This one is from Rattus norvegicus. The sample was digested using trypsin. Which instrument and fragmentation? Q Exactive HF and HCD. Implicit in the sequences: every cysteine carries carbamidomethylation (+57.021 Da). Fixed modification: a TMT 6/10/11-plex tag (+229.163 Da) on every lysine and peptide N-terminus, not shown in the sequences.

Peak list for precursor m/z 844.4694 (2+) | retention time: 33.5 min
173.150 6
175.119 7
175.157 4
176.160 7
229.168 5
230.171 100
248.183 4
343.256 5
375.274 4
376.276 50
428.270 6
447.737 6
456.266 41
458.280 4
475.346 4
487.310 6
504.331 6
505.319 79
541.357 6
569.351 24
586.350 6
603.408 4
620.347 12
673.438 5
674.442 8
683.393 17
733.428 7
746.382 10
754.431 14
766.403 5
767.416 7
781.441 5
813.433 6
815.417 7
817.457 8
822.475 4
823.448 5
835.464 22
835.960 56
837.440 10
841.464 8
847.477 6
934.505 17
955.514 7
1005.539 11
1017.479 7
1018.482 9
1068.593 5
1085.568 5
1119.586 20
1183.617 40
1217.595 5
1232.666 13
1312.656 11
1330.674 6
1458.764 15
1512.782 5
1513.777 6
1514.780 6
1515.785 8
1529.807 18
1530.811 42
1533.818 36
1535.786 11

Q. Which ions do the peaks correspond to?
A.
m/z 230.171: whole tag
m/z 376.276: y1
m/z 428.270: a2
m/z 456.266: b2
m/z 487.310: y2-H2O
m/z 505.319: y2
m/z 541.357: a3
m/z 569.351: b3
m/z 620.347: y3
m/z 683.393: b4
m/z 733.428: y4
m/z 754.431: b5
m/z 823.448: b6-H2O
m/z 835.464: parent-H2O^2
m/z 835.960: parent-NH3^2
m/z 841.464: b6
m/z 847.477: y5
m/z 934.505: y6
m/z 955.514: b7
m/z 1005.539: y7
m/z 1068.593: b8
m/z 1119.586: y8
m/z 1183.617: b9
m/z 1232.666: y9
m/z 1312.656: b10

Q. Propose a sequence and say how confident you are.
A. PEINASNLDEK
ID confidence: almost certain, 99%
Alternatives: none